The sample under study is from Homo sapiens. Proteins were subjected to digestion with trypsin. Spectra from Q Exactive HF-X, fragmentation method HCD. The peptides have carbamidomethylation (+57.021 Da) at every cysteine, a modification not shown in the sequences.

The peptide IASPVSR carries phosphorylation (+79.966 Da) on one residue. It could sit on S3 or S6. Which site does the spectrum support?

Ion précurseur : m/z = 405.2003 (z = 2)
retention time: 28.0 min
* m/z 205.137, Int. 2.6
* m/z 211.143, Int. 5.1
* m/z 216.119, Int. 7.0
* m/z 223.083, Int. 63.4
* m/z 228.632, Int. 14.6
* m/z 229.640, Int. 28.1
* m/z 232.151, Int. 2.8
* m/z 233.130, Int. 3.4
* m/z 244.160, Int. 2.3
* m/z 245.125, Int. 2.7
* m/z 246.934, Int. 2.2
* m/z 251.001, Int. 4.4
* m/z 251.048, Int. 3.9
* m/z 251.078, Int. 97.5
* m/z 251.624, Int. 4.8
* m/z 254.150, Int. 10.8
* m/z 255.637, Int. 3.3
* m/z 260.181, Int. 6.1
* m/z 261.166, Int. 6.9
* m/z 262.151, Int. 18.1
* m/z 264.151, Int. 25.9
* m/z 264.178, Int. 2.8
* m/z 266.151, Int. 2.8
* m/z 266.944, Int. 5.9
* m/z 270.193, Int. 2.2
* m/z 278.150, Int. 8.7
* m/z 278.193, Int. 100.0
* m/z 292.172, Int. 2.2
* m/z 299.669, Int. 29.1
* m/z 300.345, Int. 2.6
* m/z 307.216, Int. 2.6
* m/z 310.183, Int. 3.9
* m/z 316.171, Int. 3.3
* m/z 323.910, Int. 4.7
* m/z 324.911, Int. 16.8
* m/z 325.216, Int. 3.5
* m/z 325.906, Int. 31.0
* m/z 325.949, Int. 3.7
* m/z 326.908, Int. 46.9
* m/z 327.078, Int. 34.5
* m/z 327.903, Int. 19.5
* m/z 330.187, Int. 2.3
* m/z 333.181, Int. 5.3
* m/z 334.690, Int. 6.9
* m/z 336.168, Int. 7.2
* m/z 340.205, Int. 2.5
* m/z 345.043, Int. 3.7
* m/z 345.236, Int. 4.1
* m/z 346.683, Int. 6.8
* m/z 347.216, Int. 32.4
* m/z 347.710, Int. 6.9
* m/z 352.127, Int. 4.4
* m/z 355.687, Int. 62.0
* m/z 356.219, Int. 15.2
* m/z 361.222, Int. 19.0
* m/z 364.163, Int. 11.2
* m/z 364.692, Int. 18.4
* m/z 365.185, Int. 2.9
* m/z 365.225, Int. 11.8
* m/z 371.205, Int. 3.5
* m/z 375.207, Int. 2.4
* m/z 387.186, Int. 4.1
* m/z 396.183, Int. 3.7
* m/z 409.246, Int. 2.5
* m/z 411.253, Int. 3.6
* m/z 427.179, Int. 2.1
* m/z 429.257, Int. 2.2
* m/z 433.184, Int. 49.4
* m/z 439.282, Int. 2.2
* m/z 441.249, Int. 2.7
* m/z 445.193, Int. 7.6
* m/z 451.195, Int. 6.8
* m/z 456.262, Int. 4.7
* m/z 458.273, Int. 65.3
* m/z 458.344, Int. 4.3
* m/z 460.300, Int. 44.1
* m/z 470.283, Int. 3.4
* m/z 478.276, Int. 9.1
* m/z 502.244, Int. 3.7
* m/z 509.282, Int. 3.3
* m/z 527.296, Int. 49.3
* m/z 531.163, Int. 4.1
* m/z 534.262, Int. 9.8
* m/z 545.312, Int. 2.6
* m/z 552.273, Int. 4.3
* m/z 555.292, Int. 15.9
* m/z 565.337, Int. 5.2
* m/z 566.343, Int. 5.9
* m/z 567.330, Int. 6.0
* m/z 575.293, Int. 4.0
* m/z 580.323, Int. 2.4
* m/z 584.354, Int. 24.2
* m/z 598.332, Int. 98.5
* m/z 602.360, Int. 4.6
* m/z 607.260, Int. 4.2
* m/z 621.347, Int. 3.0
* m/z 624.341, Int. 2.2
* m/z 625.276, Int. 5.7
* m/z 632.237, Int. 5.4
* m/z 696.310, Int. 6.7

The observation of y4^2+ at 229.640, y3 at 361.222 and y4 at 458.273 is consistent with S3 and inconsistent with S6. The peptide is IAS[Phospho]PVSR; the site is S3.

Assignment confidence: 99%
Identified fragments: y4^2+ = 229.64; y2-NH3 = 245.13; b3-H3PO4 = 254.15; y2 = 262.15; y5-H3PO4^2+ = 264.15; y6-H3PO4^2+ = 299.67; b3 = 352.13; y3 = 361.22; y4-NH3 = 441.25; y4 = 458.27; y5-H3PO4 = 527.30; y6-H3PO4 = 598.33; y5-H2O = 607.26; y5 = 625.28; y6 = 696.31